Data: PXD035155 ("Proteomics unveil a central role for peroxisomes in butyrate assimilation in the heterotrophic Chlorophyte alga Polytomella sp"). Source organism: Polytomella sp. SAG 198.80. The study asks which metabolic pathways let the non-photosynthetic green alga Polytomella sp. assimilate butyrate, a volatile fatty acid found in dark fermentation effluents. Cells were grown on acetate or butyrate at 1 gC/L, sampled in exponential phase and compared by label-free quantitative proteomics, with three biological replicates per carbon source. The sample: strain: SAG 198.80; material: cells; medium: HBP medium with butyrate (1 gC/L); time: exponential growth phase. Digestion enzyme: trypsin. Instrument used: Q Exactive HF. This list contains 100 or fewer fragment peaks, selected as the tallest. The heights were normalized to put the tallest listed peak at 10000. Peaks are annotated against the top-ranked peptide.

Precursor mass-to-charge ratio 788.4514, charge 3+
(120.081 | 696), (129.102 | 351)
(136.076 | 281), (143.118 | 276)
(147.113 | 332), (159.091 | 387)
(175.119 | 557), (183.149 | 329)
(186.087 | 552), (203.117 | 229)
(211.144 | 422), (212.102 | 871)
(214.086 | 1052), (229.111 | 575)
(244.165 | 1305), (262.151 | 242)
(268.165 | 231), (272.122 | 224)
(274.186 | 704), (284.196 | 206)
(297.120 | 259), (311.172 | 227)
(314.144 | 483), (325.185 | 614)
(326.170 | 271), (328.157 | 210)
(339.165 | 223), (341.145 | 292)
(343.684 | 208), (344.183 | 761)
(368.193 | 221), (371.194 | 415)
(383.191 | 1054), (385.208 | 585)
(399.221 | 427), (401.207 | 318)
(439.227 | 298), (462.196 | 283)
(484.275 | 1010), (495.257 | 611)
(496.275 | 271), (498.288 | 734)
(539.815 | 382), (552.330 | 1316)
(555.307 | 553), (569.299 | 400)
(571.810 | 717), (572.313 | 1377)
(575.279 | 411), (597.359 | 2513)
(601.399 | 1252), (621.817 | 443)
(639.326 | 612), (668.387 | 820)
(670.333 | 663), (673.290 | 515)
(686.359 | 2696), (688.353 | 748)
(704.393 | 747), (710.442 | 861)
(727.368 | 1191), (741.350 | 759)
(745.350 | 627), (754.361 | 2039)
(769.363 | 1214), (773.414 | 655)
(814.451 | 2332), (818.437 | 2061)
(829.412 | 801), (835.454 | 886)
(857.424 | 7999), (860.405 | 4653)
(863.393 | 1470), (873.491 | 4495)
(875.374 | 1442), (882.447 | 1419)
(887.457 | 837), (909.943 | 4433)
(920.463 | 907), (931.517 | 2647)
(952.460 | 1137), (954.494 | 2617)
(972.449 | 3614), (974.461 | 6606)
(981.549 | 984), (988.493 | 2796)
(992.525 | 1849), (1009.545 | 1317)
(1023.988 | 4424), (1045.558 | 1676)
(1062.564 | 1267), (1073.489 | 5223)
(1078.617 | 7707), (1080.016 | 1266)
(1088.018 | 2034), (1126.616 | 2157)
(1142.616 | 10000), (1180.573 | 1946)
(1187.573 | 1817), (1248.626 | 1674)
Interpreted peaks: 1142.616 = y10, 1078.617 = y10-CH4SO, 931.517 = y8, 597.359 = b6, 818.437 = y7, 992.525 = b11-NH3, 1045.558 = y9, 1009.545 = b11, 244.165 = y2, 710.442 = b7, 344.183 = y6-NH3^2, 704.393 = y6, 498.288 = b5, 571.810 = y10^2, 399.221 = b4, 539.815 = y10-CH4SO^2, 129.102 = y1-H2O, 147.113 = y1, 401.207 = y7-NH3^2, 284.196 = b3
Best hit: LLGDVVIANGGVLPNINSM(+15.99)LLPK (confidence 99%)
PTMs: oxidation on M19
Error: +1.3 ppm
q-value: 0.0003
Observed mass: 2362.332 Da